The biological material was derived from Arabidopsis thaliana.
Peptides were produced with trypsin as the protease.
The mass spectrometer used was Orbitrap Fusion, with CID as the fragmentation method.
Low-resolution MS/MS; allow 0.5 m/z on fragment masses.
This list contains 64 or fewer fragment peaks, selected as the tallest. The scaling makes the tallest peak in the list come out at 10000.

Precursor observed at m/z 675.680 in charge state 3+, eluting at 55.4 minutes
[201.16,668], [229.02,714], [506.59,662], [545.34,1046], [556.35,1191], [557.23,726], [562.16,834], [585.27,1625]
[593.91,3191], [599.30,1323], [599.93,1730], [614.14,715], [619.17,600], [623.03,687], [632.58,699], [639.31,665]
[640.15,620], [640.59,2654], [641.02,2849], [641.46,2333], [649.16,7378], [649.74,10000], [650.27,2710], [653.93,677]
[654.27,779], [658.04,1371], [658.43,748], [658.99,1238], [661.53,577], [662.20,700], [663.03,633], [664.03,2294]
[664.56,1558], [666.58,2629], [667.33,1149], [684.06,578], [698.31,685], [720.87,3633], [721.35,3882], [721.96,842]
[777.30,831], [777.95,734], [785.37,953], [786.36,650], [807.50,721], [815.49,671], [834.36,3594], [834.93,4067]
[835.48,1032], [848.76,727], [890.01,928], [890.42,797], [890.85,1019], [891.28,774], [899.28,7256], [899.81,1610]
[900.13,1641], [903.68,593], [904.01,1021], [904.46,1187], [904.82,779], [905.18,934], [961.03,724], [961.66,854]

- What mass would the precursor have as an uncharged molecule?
  By the relation M = (m/z − 1.00728) × 3, M is 2024.018 Da.

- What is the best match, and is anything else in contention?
  DLENLVDDVKVSVGNSHGK 0.99

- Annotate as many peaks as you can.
  201.16 a2, 229.02 b2, 556.35 y11++, 585.27 b5, 599.30 y6, 599.93 y17+++, 664.56 b12++, 667.33 b6-NH3, 698.31 y7, 721.35 y14++, 777.30 y15++, 785.37 y8, 834.93 y16++, 890.01 y17-H2O++, 899.28 y17++